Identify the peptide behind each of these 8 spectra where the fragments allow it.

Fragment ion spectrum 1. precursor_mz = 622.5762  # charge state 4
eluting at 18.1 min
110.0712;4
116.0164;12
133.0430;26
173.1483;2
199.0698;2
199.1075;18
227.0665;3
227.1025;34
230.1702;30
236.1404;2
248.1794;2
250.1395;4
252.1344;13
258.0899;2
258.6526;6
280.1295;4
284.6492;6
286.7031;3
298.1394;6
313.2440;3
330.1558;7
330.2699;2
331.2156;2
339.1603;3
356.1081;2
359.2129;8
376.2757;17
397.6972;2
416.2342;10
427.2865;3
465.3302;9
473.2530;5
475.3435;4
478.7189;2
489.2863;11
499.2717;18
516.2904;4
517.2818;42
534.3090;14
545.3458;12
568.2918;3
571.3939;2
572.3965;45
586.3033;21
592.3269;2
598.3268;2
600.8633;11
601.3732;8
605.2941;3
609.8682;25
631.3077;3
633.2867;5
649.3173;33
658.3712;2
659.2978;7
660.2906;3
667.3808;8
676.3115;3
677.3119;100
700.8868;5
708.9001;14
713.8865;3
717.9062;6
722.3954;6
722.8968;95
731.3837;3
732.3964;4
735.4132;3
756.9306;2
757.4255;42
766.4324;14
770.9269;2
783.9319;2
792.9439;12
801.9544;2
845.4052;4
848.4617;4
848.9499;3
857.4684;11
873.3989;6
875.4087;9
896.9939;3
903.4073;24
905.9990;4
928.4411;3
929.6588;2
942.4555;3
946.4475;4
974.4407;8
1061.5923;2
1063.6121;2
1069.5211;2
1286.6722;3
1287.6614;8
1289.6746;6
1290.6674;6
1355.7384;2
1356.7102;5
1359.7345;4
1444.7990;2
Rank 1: (tmt)-EGTC(cam)PEAPT(-h2o)DEC(cam)K(tmt)PVK(tmt)
Match confidence: 60%
Close rivals: (tmt)-EGTC(cam)PEAPTD(-h2o)EC(cam)K(tmt)PVK(tmt) (confidence 15%); (tmt)-EGTC(cam)PEAPTDE(-h2o)C(cam)K(tmt)PVK(tmt) (confidence 10%)
Neutral mass: 2486.276 Da
Explained peaks for the leading candidate: 133.04 [immonium C(cam)], 199.07 [internal T(-h2o)D], 199.11 [internal PE-CO], 227.10 [internal PE], 230.17 [whole tag], 252.13 [internal APT(-h2o)], 258.09 [internal C(cam)P], 280.13 [internal PEA-H2O], 286.70 [y3^2], 298.14 [internal PEA], 331.22 [a1], 359.21 [b1], 376.28 [y1], 416.23 [b2], 465.33 [y4^2], 475.34 [y2], 489.29 [a3], 499.27 [b3-H2O], 517.28 [b3], 545.35 [y5^2], 572.40 [y3], 600.86 [y6-H2O^2], 609.87 [y6^2], 649.32 [a4], 658.37 [y7-H2O^2], 659.30 [b4-H2O], 667.38 [y7^2], 677.31 [b4], 708.90 [y8^2], 757.43 [y9^2], 783.93 [y10-H2O^2], 792.94 [y10^2], 848.46 [y11-H2O^2], 848.95 [y11-NH3^2], 857.47 [y11^2], 875.41 [a6], 896.99 [y12-H2O^2], 903.41 [b6], 906.00 [y12^2], 929.66 [y4], 942.46 [internal PT(-h2o)DEC(cam)K(tmt)], 946.45 [a7], 974.44 [b7]

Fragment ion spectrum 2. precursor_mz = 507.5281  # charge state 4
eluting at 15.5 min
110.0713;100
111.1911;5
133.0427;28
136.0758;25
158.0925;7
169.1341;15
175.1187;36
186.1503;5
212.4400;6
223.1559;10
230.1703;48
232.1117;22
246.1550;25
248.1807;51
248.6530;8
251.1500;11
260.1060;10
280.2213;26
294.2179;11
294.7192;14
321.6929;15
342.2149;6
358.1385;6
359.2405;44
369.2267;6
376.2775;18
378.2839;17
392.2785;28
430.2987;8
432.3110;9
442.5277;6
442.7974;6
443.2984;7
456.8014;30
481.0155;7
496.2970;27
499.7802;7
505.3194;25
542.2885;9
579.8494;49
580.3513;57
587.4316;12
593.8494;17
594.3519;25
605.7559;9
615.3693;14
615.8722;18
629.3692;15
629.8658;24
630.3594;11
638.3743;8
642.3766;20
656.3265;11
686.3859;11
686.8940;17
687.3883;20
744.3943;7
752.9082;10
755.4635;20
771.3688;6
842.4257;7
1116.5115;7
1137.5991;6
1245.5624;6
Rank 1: (tmt)-K(tmt)PVEE(-h2o)YANC(cam)HLAR
Match confidence: 85%
Modified residues: a TMT 6/10/11-plex tag on the N-terminus, a TMT 6/10/11-plex tag on K1, dehydration on E5 and carbamidomethylation on C9 | Mass error: +0.4 ppm | Bond coverage: 10 of 12 | Neutral mass: 2026.083 Da
Explained peaks: 110.07 [immonium H], 133.04 [immonium C(cam)], 136.08 [immonium Y], 158.09 [y1-NH3], 175.12 [y1], 230.17 [whole tag], 246.16 [y2], 248.65 [y4^2], 294.22 [b1^2], 342.21 [y3-NH3], 359.24 [y3], 392.28 [b3^2], 456.80 [b4^2], 496.30 [y4], 587.43 [b1], 593.85 [b6^2], 594.35 [b6^2 isotope], 629.37 [b7^2], 656.33 [y5], 686.39 [b8^2]

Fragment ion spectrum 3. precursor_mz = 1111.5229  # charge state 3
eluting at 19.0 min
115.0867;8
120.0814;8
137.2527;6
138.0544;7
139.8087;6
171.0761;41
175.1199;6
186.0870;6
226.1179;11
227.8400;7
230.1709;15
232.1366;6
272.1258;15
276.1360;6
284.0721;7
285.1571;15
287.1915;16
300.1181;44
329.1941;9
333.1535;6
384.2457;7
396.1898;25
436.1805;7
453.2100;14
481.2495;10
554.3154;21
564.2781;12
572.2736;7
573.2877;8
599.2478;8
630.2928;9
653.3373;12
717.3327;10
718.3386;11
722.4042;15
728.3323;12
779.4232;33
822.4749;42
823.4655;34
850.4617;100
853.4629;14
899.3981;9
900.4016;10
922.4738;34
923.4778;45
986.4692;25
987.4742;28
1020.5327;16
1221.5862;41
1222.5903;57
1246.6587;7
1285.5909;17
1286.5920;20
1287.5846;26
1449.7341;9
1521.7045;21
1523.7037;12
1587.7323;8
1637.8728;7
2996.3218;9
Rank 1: (tmt)-GPP(ox)GPAGAP(ox)GPQGFQGNP(ox)GEP(ox)GEP(ox)GVSGPM(ox)GPR
Match confidence: 30%
Close rivals: (tmt)-GPP(ox)GPAGAP(ox)GPQGFQGNP(ox)GEP(ox)GEP(ox)GVSGP(ox)MGPR (confidence 10%)
Neutral mass: 3331.547 Da
Explained peaks for the leading candidate: 120.08 [immonium F], 175.12 [y1], 226.12 [internal GPA], 230.17 [whole tag], 287.19 [b1], 300.12 [internal P(ox)GE], 329.19 [y3], 333.15 [internal QGF], 384.25 [b2], 396.19 [internal P(ox)GPQ], 453.21 [internal P(ox)GPQG], 554.32 [b4], 573.29 [y5], 630.29 [y6], 653.34 [y7-CH4SO], 717.33 [y7], 722.40 [b6], 779.42 [b7], 850.46 [b8], 922.47 [y10-CH4SO], 986.47 [y10], 987.47 [y10 isotope], 1020.53 [b10], 1221.59 [y13-CH4SO], 1222.59 [y13-CH4SO isotope], 1285.59 [y13], 1286.59 [y13 isotope], 1287.58 [y13 2nd isotope], 1449.73 [b14], 1523.70 [y32^2]

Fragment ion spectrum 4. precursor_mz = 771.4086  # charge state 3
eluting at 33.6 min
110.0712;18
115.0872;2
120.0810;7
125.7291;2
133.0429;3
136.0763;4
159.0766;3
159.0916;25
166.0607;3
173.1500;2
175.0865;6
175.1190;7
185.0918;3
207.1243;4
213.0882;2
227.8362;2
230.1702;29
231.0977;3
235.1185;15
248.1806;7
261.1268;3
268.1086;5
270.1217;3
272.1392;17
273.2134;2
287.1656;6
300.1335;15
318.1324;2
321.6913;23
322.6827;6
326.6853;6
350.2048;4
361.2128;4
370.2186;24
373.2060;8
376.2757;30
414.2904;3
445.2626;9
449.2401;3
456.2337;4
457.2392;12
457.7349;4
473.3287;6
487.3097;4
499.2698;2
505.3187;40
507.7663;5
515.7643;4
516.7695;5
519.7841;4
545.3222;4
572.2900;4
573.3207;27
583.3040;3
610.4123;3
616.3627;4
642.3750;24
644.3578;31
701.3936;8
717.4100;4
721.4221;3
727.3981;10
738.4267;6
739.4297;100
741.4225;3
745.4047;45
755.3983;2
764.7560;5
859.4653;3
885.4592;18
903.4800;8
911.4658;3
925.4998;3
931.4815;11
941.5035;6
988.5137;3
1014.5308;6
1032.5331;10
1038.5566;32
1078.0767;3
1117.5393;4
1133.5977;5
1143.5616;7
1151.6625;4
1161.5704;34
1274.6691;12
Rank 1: (tmt)-SGAQATWTELPW(ox)PHEK(tmt)
Match confidence: 65%
Close rivals: (tmt)-SGAQATWTELP(ox)WPHEK(tmt) (confidence 5%)
Neutral mass: 2311.204 Da
Explained peaks for the leading candidate: 110.07 [immonium H], 159.09 [immonium W], 207.12 [internal PH-CO], 213.09 [internal TE-H2O], 230.17 [whole tag], 231.10 [internal TE], 235.12 [internal PH], 272.14 [internal PW(ox)-CO], 300.13 [internal PW(ox)], 321.69 [y3^2], 361.21 [y4-H2O^2], 370.22 [y4^2], 376.28 [y1], 445.26 [b3], 487.31 [y2-H2O], 505.32 [y2], 519.78 [y6^2], 545.32 [a4], 573.32 [b4], 616.36 [a5], 642.38 [y3], 644.36 [b5], 717.41 [a6], 721.42 [y4-H2O], 727.40 [b6-H2O], 739.43 [y4], 745.40 [b6], 931.48 [b7], 941.50 [y5], 1014.53 [b8-H2O], 1032.53 [b8], 1038.56 [y6], 1143.56 [b9-H2O], 1161.57 [b9], 1274.67 [b10]

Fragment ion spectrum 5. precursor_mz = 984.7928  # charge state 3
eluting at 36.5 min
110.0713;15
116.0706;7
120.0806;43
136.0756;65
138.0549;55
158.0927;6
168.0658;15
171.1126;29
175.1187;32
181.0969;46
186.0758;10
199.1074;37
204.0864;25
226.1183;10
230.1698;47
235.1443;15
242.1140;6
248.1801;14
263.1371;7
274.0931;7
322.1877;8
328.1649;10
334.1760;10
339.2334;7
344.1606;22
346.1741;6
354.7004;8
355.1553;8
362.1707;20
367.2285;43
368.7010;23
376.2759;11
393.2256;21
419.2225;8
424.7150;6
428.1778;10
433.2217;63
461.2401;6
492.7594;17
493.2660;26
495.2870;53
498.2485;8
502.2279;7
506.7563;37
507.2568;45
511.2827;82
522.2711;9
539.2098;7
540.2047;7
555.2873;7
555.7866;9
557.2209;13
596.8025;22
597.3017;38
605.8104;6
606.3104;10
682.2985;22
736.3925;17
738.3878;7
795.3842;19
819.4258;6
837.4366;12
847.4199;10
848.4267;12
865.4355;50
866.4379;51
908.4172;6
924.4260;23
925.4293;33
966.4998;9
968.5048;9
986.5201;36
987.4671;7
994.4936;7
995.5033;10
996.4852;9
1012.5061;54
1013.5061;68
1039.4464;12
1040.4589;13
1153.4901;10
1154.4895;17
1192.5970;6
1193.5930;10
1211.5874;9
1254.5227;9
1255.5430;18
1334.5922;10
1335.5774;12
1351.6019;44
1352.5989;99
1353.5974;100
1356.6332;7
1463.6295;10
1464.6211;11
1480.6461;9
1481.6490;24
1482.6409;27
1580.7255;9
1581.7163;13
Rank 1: (tmt)-HQP(ox)QEFPTYVEPTNDEIC(cam)EAFR
Match confidence: 70%
Neutral mass: 2951.357 Da
Explained peaks: 110.07 [immonium H], 120.08 [immonium F], 136.08 [immonium Y], 158.09 [y1-NH3], 175.12 [y1], 230.17 [whole tag], 322.19 [y2], 328.16 [internal FPT-H2O], 339.23 [a1], 344.16 [internal PTY-H2O], 346.17 [internal FPT], 362.17 [internal PTY], 367.23 [b1], 368.70 [b4^2], 393.23 [y3], 424.72 [b5-NH3^2], 428.18 [internal PTND], 433.22 [b5^2], 461.24 [internal PTYV], 495.29 [b2], 498.25 [b6-NH3^2], 502.23 [internal QEFP], 506.76 [b6^2], 507.26 [b6^2 isotope], 522.27 [y4], 555.29 [b7^2], 555.79 [b7^2 isotope], 557.22 [internal PTNDE], 596.80 [b8-H2O^2], 597.30 [b8-NH3^2], 605.81 [b8^2], 606.31 [b8^2 isotope], 682.30 [y5], 736.39 [b4], 795.38 [y6], 837.44 [a5], 847.42 [b5-H2O], 865.44 [b5], 866.44 [b5 isotope], 924.43 [y7], 994.49 [b6-H2O], 1012.51 [b6], 1039.45 [y8], 1040.46 [y8 isotope], 1153.49 [y9], 1192.60 [b8-H2O], 1193.59 [b8-NH3], 1351.60 [y11], 1356.63 [b9-NH3], 1463.63 [y12-NH3], 1464.62 [y12-NH3 isotope], 1480.65 [y12]

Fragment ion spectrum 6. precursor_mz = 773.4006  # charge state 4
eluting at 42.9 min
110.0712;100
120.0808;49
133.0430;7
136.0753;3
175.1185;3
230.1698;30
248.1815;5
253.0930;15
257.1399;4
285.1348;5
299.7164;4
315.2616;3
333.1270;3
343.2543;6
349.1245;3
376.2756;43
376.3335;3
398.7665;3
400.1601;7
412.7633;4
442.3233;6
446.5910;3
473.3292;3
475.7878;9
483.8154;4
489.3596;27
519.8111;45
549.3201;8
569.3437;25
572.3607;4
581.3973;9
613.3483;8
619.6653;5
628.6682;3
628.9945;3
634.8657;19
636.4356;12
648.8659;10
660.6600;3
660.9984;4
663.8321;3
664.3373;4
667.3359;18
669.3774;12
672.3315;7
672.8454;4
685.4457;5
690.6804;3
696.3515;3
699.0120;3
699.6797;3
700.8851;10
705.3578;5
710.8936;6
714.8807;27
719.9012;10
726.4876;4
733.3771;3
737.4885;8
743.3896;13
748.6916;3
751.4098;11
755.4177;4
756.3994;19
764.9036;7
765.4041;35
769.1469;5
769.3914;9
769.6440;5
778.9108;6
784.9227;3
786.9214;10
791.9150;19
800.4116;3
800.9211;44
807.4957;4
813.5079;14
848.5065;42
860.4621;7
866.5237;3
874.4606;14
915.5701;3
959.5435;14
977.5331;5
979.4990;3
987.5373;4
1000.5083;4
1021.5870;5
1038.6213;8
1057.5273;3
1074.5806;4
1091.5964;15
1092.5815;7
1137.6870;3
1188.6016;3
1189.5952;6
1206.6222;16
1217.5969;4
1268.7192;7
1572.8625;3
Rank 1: (tmt)-LVRPEVDVMC(cam)TAFHDNEE(-h2o)TFLK(tmt)
Match confidence: 45%
Close rivals: (tmt)-LVRPEVDVMC(cam)TAFHDNE(-h2o)ETFLK(tmt) (confidence 40%); (tmt)-LVRPEVDVMC(cam)TAFHDNEET(-h2o)FLK(tmt) (confidence 5%)
Neutral mass: 3089.573 Da
Explained peaks for the leading candidate: 110.07 [immonium H], 120.08 [immonium F], 133.04 [immonium C(cam)], 230.17 [whole tag], 253.09 [internal HD], 257.14 [internal FH-CO], 285.13 [internal FH], 299.72 [b3^2], 315.26 [a1], 343.25 [b1], 376.28 [y1], 400.16 [internal FHD], 412.76 [b5^2], 442.32 [b2], 489.36 [y2], 519.81 [b7^2], 569.34 [b8^2], 581.40 [b3-NH3], 628.99 [b14^3], 634.87 [b9^2], 636.44 [y3], 663.83 [y9-NH3^2], 664.34 [y9-NH3^2 isotope], 667.34 [b15^3], 705.36 [b16^3], 714.88 [b10^2], 756.40 [b11-H2O^2], 765.40 [b11^2], 769.15 [p-NH3^4], 769.39 [p-NH3^4 isotope], 769.64 [p-NH3^4 2nd isotope], 791.92 [b12-H2O^2], 800.92 [b12^2], 807.50 [b5-NH3], 848.51 [y5], 874.46 [b13^2], 959.54 [y6-H2O], 1000.51 [b15^2], 1021.59 [b7-NH3], 1038.62 [b7], 1057.53 [b16^2], 1074.58 [y7-NH3], 1091.60 [y7], 1137.69 [b8], 1188.60 [y8-H2O], 1189.60 [y8-NH3], 1206.62 [y8], 1268.72 [b9]

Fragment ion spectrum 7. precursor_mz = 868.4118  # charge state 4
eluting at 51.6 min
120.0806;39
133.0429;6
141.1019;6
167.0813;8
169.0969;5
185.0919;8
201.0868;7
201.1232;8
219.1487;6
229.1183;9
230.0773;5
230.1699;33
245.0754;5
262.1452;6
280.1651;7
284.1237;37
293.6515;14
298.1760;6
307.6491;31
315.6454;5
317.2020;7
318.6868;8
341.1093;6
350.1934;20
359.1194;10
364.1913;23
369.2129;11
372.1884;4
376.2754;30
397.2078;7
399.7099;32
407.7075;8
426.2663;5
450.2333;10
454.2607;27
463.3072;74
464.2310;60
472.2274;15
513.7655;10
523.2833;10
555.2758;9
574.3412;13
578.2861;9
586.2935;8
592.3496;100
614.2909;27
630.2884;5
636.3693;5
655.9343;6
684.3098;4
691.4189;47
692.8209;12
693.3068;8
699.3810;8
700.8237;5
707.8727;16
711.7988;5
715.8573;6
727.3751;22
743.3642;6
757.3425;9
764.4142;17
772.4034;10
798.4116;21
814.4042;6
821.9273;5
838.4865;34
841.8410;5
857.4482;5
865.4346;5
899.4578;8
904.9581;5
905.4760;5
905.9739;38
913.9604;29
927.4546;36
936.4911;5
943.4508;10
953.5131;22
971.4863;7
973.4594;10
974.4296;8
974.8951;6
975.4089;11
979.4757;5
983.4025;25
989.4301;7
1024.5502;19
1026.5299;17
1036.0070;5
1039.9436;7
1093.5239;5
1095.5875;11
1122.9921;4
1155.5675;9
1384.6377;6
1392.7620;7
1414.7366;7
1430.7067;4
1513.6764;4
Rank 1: (tmt)-SHC(cam)IAEVENDEMPADLPSLAADFVESK(tmt) and a potassium ion in place of a proton (+37.956 Da), position not fixed by the fragments
Match confidence: 90%
Neutral mass: 3469.618 Da
Explained peaks: 120.08 [immonium F], 133.04 [immonium C(cam)], 141.10 [internal PA-CO], 167.08 [internal PS-H2O], 169.10 [internal PA], 185.09 [internal PS], 201.09 [internal AE], 201.12 [internal SL], 229.12 [internal EV], 230.08 [internal ND], 230.17 [whole tag], 245.08 [internal DE], 280.17 [internal LPS-H2O], 298.18 [internal LPS], 307.65 [b3^2], 317.20 [b1], 341.11 [internal END-H2O], 359.12 [internal END], 364.19 [b4^2], 369.21 [internal PSLA], 376.28 [y1], 399.71 [b5^2], 426.27 [a2], 454.26 [b2], 463.31 [y2], 464.23 [b6^2], 513.77 [b7^2], 555.28 [internal PSLAAD], 574.34 [y3-H2O], 578.29 [b8^2], 586.29 [a3], 592.35 [y3], 614.29 [b3], 684.31 [b10-NH3^2], 691.42 [y4], 692.82 [b10^2], 699.38 [a4], 727.38 [b4], 757.34 [b11^2], 798.41 [b5], 838.49 [y5], 865.43 [y14^2], 899.46 [a6], 904.96 [y15-H2O^2], 913.96 [y15^2], 927.45 [b6], 936.49 [y6-NH3], 953.51 [y6], 979.48 [y16^2], 983.40 [b15^2], 1024.55 [y7], 1026.53 [b7], 1039.94 [b16^2], 1095.59 [y8], 1155.57 [b8], 1384.64 [b10], 1392.76 [y11], 1513.68 [b11]

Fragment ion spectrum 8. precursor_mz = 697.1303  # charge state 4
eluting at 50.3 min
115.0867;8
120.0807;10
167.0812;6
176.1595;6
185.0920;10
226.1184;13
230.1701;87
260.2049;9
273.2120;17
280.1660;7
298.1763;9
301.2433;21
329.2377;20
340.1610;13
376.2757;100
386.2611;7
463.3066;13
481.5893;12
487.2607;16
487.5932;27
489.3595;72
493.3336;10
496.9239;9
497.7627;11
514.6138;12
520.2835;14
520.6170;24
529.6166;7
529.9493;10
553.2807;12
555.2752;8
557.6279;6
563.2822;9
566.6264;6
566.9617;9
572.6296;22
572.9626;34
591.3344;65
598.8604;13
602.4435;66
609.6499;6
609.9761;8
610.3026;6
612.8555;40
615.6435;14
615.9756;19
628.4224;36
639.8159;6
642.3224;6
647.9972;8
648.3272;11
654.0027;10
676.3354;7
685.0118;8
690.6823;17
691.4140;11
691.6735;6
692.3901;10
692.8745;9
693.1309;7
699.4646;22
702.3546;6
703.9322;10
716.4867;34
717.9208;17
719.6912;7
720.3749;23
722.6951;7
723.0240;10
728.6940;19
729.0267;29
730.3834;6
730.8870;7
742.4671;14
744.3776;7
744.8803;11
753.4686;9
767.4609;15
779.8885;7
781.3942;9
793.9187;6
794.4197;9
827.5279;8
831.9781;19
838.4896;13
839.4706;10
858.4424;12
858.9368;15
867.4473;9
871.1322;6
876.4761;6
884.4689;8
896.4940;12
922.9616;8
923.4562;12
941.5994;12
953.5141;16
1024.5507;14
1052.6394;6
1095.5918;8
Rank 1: (tmt)-VFDEFK(tmt)PLVEEPQNLIK(tmt) with an iron(III) ion in place of three protons (+52.911 Da); the site is not settled
Match confidence: 90%
Neutral mass: 2784.492 Da
Explained peaks: 120.08 [immonium F], 230.17 [whole tag], 301.24 [a1], 329.24 [b1], 340.16 [internal PQN], 376.28 [y1], 489.36 [y2], 591.33 [b3], 602.44 [y3], 612.86 [b6^2], 676.34 [y9^2], 692.87 [p-NH3^4], 693.13 [p-NH3^4 isotope], 699.46 [y4-NH3], 716.49 [y4], 717.92 [b8^2], 720.37 [b4], 767.46 [b9^2], 831.98 [b10^2], 867.45 [b5], 922.96 [b11^2], 923.46 [b11^2 isotope], 941.60 [y6]

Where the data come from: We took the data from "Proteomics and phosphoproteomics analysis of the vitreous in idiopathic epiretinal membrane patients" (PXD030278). Organism of origin: Homo sapiens. The study characterizes the vitreous proteome and phosphoproteome of patients with idiopathic epiretinal membrane, compared with patients with idiopathic macular hole as controls, to find fibrosis-related biomarkers and therapeutic targets. Samples were TMT-labelled and pooled, with parallel reaction monitoring used for verification. Vitreous lysed with protease and phosphatase inhibitors, acetone-precipitated, trypsin-digested, TMT-labelled, high-pH RP fractionated into 9 fractions, IMAC phosphopeptide enrichment; nanoLC-MS/MS on Orbitrap Exploris 480 with FAIMS, DDA HCD. Protein digestion was performed with trypsin. Instrument: Orbitrap Exploris 480; fragmentation: HCD.